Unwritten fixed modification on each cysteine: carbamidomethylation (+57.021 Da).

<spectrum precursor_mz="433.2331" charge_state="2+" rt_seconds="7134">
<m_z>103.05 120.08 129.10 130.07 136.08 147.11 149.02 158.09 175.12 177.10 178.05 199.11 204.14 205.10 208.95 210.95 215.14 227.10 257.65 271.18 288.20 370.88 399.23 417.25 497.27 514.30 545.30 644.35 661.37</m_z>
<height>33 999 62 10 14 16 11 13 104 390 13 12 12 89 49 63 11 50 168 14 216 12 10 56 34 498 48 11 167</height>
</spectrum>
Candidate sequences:
* FGFELPR, probability 0.75
* anything else, probability 0.25
Peak identities: 120.08 [imm F], 514.30 [y4], 177.10 [a2], 257.65 [y4^2+], 661.37 [y5], 175.12 [y1], 205.10 [b2], 497.27 [y4-NH3], 158.09 [y1-NH3], 644.35 [y5-NH3]

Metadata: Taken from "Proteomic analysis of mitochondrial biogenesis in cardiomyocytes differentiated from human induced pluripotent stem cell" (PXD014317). The study covers Homo sapiens and Mus musculus. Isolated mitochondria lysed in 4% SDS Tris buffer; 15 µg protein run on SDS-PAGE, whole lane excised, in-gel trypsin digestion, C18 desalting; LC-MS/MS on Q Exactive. Sample conditions: material: iPSC-derived cardiomyocytes; time: day 39 of differentiation; extract: mitochondria-enriched protein extract. The peptides come from proteins digested with trypsin. These spectra were measured on Q Exactive.